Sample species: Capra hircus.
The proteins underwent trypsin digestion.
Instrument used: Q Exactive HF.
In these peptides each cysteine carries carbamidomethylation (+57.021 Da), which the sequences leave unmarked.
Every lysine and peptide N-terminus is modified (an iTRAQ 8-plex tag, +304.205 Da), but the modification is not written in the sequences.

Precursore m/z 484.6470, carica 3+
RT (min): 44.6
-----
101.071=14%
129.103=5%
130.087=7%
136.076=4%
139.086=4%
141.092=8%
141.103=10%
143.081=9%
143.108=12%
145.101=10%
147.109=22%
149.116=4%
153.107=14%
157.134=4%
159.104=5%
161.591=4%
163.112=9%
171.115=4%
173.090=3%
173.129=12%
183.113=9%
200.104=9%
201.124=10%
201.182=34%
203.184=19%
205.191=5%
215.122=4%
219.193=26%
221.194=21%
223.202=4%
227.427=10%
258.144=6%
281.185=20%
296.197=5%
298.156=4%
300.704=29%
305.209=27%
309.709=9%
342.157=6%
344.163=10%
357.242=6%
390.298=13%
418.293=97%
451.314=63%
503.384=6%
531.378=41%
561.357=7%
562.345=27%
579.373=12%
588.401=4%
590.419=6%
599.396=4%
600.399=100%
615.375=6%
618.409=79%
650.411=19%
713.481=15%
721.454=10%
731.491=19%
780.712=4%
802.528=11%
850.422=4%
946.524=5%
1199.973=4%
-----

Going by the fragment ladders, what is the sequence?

For precursor m/z 484.6470 and charge 3+: neutral mass 1450.919 Da.

y ions, from the C-terminus, starting at water plus a proton (19.018):
y1 451.314: +432.296 = K(+304.21)
y2 579.373: +128.059 = Q
y3 650.411: +71.038 = A
y4 721.454: +71.043 = A
MH+ - last y ion: 730.47 = a gap that this step does not resolve

b-ion ladder, read starting at the N-terminus, from a single proton (1.007):
b1 418.293: +417.286 = L/I with the terminal +304.21
b2 531.378: +113.085 = L/I
b3 618.409: +87.031 = S
b4 731.491: +113.082 = L/I
b5 802.528: +71.037 = A
Final b -> MH+ less water: 631.39 = a gap that this step does not resolve

So the match is LISLAAQK, and its mass works out to 1450.933 Da. Caveat: nothing in these steps tells L from I.

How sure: 99%
Peak labels: 451.31 y_1; 579.37 y_2; 650.41 y_3; 721.45 y_4; 418.29 b_1; 531.38 b_2; 618.41 b_3; 731.49 b_4; 802.53 b_5; 562.35 y_2-NH3; 600.40 b_3-H2O; 713.48 b_4-H2O; 390.30 a_1; 503.38 a_2; 590.42 a_3; 143.08 int. AA; 173.13 int. IS-CO; 183.11 int. IS-H2O; 201.12 int. IS; 101.07 Q immonium; 305.21 whole tag